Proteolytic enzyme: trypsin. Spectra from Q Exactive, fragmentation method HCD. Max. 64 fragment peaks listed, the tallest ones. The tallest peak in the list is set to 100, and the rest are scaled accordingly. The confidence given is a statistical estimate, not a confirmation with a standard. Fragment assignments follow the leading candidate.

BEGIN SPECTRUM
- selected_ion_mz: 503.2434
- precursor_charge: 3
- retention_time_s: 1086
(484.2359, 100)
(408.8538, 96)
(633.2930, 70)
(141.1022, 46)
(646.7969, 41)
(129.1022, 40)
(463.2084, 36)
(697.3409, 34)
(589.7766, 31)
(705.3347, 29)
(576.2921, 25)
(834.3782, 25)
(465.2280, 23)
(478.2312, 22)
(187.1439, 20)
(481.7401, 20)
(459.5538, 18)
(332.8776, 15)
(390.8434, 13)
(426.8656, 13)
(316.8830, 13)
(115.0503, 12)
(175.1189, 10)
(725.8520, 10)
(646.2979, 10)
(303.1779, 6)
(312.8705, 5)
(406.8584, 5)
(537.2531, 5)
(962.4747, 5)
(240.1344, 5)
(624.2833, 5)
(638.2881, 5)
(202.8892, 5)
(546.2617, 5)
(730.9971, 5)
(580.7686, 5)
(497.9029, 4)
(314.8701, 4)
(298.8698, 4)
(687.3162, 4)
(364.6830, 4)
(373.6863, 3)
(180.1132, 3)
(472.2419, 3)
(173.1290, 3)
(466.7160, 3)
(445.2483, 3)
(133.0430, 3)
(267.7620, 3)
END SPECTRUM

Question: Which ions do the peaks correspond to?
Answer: 175.1189 y1 | 303.1779 y2 | 463.2084 y3 | 576.2921 y4 | 705.3347 y5 | 834.3782 y6 | 962.4747 y7 | 481.7401 y7²⁺ | 589.7766 y9²⁺ | 633.2930 y10²⁺ | 466.7160 b7²⁺ | 537.2531 y8-H2O²⁺ | 580.7686 y9-H2O²⁺ | 624.2833 y10-H2O²⁺ | 133.0430 imm(C(cam))

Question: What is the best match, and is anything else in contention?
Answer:
1) K[+114.0429]SSEKEELC[+57.0215]QR - secure, 99%

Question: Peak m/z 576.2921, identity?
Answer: The ion y4 accounts for m/z 576.2921: the last 4 residues (LCQR), charge 1+.